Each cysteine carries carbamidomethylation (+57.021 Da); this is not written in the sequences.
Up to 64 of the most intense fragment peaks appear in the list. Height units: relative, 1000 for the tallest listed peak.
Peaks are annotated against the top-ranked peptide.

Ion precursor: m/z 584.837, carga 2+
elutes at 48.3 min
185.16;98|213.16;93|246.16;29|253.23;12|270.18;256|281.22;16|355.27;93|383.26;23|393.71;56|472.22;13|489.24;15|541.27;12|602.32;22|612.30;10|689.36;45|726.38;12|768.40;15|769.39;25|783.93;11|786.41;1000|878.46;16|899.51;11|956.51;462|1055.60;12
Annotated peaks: 246.16 y2; 489.24 y4; 602.32 y5; 689.36 y6; 786.41 y7; 393.71 y7++; 899.51 y8; 956.51 y9; 1055.60 y10; 213.16 b2; 270.18 b3; 383.26 b4; 472.22 y4-NH3; 768.40 y7-H2O; 769.39 y7-NH3; 185.16 a2; 355.27 a4; 612.30 int PSLNEA
Suggested sequence: LVGLPSLNEAR
Confidence: 99%
Lower-ranked matches: none
Monoisotopic mass: 1167.6612 Da
Share of listed intensity explained: 97%

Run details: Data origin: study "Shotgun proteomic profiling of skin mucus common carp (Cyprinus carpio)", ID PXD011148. This one is from Cyprinus carpio. The sample: material: skin mucus; treatment: Ichthyophthirius multifiliis exposure by cohabitation; time: 1 day post-exposure; group: exposed 1 day. Peptides were produced with trypsin as the protease. The mass spectrometer was TripleTOF 5600.